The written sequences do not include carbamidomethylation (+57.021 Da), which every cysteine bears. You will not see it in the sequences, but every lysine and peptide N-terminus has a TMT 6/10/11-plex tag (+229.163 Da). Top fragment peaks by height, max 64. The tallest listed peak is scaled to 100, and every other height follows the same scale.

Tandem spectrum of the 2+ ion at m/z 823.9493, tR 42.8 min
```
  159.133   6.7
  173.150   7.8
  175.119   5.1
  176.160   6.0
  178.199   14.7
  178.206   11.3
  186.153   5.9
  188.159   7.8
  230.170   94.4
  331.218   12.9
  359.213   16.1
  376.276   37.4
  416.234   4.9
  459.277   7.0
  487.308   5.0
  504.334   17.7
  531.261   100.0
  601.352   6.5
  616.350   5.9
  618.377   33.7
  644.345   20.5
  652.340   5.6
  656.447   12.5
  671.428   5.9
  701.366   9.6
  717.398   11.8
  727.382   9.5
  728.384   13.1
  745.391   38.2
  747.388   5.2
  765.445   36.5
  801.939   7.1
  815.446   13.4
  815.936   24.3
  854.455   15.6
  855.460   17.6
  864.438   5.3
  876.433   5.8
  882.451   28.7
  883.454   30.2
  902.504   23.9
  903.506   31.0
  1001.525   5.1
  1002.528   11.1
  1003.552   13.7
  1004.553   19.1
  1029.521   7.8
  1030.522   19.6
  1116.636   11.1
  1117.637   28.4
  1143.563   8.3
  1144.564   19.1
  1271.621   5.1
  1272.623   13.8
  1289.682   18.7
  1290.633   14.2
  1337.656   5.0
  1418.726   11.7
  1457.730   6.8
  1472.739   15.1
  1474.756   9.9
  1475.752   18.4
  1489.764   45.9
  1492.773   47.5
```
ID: EGDLTHFNQK
How sure: 99%
Modifications: only the fixed ones
Monoisotopic mass: 1645.8830 Da
Error: +0.7 ppm
Share of listed intensity explained: 53%
Cleavages seen: 9 of 9
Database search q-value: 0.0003
Protein match: Xanthine dehydrogenase/oxidase (Xdh, Q00519)
Observed mass: 1645.884 Da
Order not shown by the fragments: none
Peak identities:
| m/z | ion |
|---|---|
| 230.170 | cleaved tag |
| 331.218 | a1 |
| 359.213 | b1 |
| 376.276 | y1 |
| 416.234 | b2 |
| 487.308 | y2-NH3 |
| 504.334 | y2 |
| 531.261 | b3 |
| 601.352 | y3-NH3 |
| 616.350 | a4 |
| 618.377 | y3 |
| 644.345 | b4 |
| 717.398 | a5 |
| 727.382 | b5-H2O |
| 745.391 | b5 |
| 765.445 | y4 |
| 854.455 | a6 |
| 864.438 | b6-H2O |
| 882.451 | b6 |
| 883.454 | b6 iso1 |
| 902.504 | y5 |
| 1001.525 | a7 |
| 1003.552 | y6 |
| 1029.521 | b7 |
| 1116.636 | y7 |
| 1143.563 | b8 |
| 1271.621 | b9 |

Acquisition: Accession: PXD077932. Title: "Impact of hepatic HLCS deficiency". Sample origin: Mus musculus. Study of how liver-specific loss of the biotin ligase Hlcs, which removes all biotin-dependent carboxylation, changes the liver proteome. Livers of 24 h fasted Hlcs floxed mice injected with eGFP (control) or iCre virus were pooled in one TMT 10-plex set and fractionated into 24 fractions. Sample details: run type: fraction series; material: liver; genotype: Hlcs floxed; time: 24 h fasted; tmt mix: eGFP-injected control and iCre-injected Hlcs liver knockout; fraction: 14. Enzyme: trypsin. Instrument: Orbitrap Fusion Lumos, HCD.